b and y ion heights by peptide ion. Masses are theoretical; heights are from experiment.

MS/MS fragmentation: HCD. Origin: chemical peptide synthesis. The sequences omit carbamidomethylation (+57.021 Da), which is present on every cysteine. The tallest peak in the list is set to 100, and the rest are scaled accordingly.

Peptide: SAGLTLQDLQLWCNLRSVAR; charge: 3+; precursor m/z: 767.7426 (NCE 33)
175.119 20 y1
216.098 8 b3
329.182 8 b4
430.230 7 b5
488.261 6 y8^2+
543.314 5 b6
581.301 13 y9^2+
637.843 14 y10^2+
701.872 21 y11^2+
758.414 47 y12^2+
815.928 56 y13^2+
879.957 97 y14^2+
899.483 6 b9
936.499 100 y15^2+

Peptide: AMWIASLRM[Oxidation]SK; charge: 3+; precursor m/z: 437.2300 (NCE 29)
147.113 11 y1
203.085 17 b2
234.145 2 y2
369.202 9 y6^2+
404.721 36 y7^2+
461.263 59 y8^2+
554.303 80 y9^2+
619.823 7 y10^2+
737.397 26 y6
808.435 100 y7
921.519 22 y8

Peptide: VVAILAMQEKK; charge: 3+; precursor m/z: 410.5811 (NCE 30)
147.113 28 y1
199.144 40 b2
270.181 11 b3
275.208 18 y2
332.178 6 y5^2+
367.697 12 y6^2+
424.239 61 y7^2+
480.781 21 y8^2+
516.299 68 y9^2+
532.309 15 y4
565.834 19 y10^2+
663.349 39 y5
734.387 84 y6
847.471 100 y7
960.555 5 y8

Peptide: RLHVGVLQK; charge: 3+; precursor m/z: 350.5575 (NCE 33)
147.113 16 y1
204.129 18 b3^2+
253.664 9 b4^2+
270.192 25 b2
275.171 10 y2
282.174 52 b5^2+
331.708 15 b6^2+
388.250 15 b7^2+
388.255 15 y3
407.251 100 b3
452.280 1 b8^2+
487.324 3 y4
506.320 6 b4
544.345 18 y5
563.341 41 b5
643.414 3 y6
662.410 32 b6
775.494 4 b7

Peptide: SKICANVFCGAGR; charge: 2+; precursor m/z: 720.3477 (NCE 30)
175.119 18 y1
216.134 72 b2
232.140 6 y2
329.218 35 b3
360.199 13 y4
489.249 6 b4
520.230 15 y5
556.242 3 y10^2+
560.286 10 b5
612.784 5 y11^2+
667.298 52 y6
676.832 12 y12^2+
766.366 17 y7
773.397 6 b7
880.409 38 y8
951.447 49 y9
1111.477 100 y10
1224.561 55 y11

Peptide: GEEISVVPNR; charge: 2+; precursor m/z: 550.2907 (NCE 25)
175.119 2 y1
187.071 34 b2
289.162 1 y2
292.679 1 y5^2+
316.114 58 b3
336.195 1 y6^2+
386.215 58 y3
392.737 2 y7^2+
429.198 12 b4
457.259 2 y8^2+
485.283 46 y4
516.230 7 b5
521.780 1 y9^2+
584.352 31 y5
615.298 5 b6
671.383 100 y6
714.367 3 b7
784.468 22 y7
913.510 7 y8

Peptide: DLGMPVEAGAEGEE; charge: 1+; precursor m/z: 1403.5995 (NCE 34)
148.060 10 y1
229.118 19 b2
277.103 7 y2
286.140 100 b3
334.124 10 y3
417.180 24 b4
463.167 19 y4
514.233 22 b5
534.204 7 y5
591.226 15 y6
613.301 13 b6
662.263 27 y7
742.344 11 b7
791.305 17 y8
813.381 14 b8
870.403 7 b9
941.440 6 b10
987.427 60 y10
1118.467 3 y11

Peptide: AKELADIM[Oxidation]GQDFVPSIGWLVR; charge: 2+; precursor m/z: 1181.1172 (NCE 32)
175.119 10 y1
200.139 9 b2
274.187 3 y2
329.182 9 b3
387.271 5 y3
442.266 9 b4
513.303 9 b5
573.351 2 y4
628.330 18 b6
630.372 19 y5
741.414 13 b7
743.456 4 y6
830.488 4 y7
888.450 4 b8
927.541 100 y8
945.471 1 b9
1026.609 12 y9
1073.530 3 b10
1145.599 1 y20^2+
1173.678 18 y10
1188.557 4 b11
1288.705 15 y11
1335.625 3 b12
1416.763 7 y12
1434.693 10 b13
1473.785 25 y13
1620.820 11 y14
1733.904 4 y15
1848.931 4 y16
1919.968 2 y17

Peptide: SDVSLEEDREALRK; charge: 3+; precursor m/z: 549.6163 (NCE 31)
147.113 3 y1
203.066 18 b2
302.135 5 b3
303.214 1 y2
386.743 4 y6^2+
389.167 2 b4
444.257 3 y7^2+
508.778 4 y8^2+
573.299 17 y9^2+
629.841 28 y10^2+
673.357 100 y11^2+
722.891 45 y12^2+
780.405 7 y13^2+

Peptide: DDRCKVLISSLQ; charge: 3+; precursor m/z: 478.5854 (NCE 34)
147.076 100 y1
231.061 1 b2
260.160 7 y2
338.148 2 b5^2+
387.162 2 b3
387.682 7 b6^2+
444.224 16 b7^2+
500.766 11 b8^2+
544.282 6 b9^2+
547.193 3 b4
587.798 10 b10^2+
644.340 2 b11^2+
675.288 6 b5
774.356 7 b6
887.440 10 b7
1000.524 4 b8
1087.556 1 b9
1174.589 5 b10